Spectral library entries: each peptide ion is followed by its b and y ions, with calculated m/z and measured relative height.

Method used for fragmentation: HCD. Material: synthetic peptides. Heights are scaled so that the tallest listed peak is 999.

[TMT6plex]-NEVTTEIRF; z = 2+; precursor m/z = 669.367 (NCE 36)
166.086 80 y1
344.213 150 b1
435.271 779 y3
473.256 410 b2
572.324 280 b3
586.827 280 b8++
665.362 120 y5
673.372 350 b4
766.409 160 y6
774.419 280 b5
865.478 270 y7
903.462 999 b6
994.520 190 y8
1016.546 250 b7

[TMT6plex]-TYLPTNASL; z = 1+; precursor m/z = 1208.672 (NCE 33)
331.218 190 b1
404.214 10 y4
494.281 749 b2
505.262 10 y5
602.314 160 y6
607.365 999 b3
704.418 30 b4
715.398 40 y7
805.466 80 b5
919.509 130 b6
990.546 110 b7
1077.578 50 b8

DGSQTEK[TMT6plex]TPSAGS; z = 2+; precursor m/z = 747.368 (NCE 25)
388.146 60 b4
418.193 999 y5
489.194 90 b5
519.241 240 y6
538.775 70 b8++
587.301 70 b9++
618.237 90 b6
630.817 150 b10++
666.336 400 b11++
694.846 330 b12++
876.499 190 y7
975.494 270 b7
1005.541 150 y8
1076.542 869 b8
1106.589 210 y9

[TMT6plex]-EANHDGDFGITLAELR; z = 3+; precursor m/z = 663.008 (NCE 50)
175.119 340 y1
288.203 300 y2
341.180 120 b4++
359.213 460 b1
398.693 170 b5++
417.246 20 y3
427.204 90 b6++
430.250 470 b2
484.717 150 b7++
488.283 50 y4
544.293 999 b3
558.251 10 b8++
586.762 20 b9++
601.367 50 y5
681.352 20 b4
702.414 70 y6
796.379 10 b5
815.499 10 y7
872.520 40 y8
968.427 20 b7
1019.588 20 y9

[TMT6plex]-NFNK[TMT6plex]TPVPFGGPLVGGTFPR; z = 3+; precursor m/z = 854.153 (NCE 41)
175.119 160 y1
272.172 250 y2
344.213 400 b1
419.240 100 y3
481.795 509 b4++
491.282 170 b2
520.288 30 y4
532.319 999 b5++
577.309 130 y5
580.845 100 b6++
605.324 250 b3
630.379 579 b7++
634.331 350 y6
651.354 30 y13++
733.399 170 y7
752.440 50 b9++
780.951 40 b10++
809.461 160 b11++
846.483 70 y8
943.536 160 y9
962.582 120 b4
1000.557 100 y10
1057.579 320 y11
1063.630 100 b5
1160.683 30 b6
1204.647 140 y12
1259.751 40 b7
1301.700 529 y13
1497.821 110 y15

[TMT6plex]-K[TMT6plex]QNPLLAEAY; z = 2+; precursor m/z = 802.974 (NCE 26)
182.081 20 y1
253.118 30 y2
520.337 290 b5++
576.879 599 b6++
587.428 20 b1
612.397 480 b7++
676.919 999 b8++
712.437 769 b9++
715.487 20 b2
776.419 20 y7
829.530 60 b3
1039.666 30 b5
1152.750 30 b6
1223.788 30 b7
1352.830 10 b8